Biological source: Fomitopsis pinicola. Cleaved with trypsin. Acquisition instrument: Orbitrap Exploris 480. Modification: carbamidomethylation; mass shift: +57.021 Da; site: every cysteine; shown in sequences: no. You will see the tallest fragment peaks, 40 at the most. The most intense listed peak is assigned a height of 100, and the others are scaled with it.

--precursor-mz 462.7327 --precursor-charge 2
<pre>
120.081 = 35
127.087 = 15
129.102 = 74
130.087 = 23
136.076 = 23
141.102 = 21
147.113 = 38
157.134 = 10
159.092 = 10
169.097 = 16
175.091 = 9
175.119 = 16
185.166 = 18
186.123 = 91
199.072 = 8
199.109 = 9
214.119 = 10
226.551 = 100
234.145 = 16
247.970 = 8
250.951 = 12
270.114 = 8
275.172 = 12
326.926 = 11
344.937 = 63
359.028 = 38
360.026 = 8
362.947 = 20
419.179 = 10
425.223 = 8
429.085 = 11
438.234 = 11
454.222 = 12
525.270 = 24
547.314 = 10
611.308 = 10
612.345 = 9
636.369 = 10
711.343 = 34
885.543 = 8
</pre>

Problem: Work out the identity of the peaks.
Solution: y1 +K = 147.113, y2 +Q = 275.172, y3 +Y = 438.234, y4 +S = 525.270, y5 +W = 711.343, b2 +NV = 214.119, y1-H2O = 129.102, y1-NH3 = 130.087, a2 = 186.123, parent-NH3++ = 454.222, immonium Y = 136.076, immonium W = 159.092

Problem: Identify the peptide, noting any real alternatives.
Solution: NVWSYQK
Conf.: confident, 99%
Not ruled out: none found

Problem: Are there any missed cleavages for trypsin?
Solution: Count: 0.

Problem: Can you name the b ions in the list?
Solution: b2.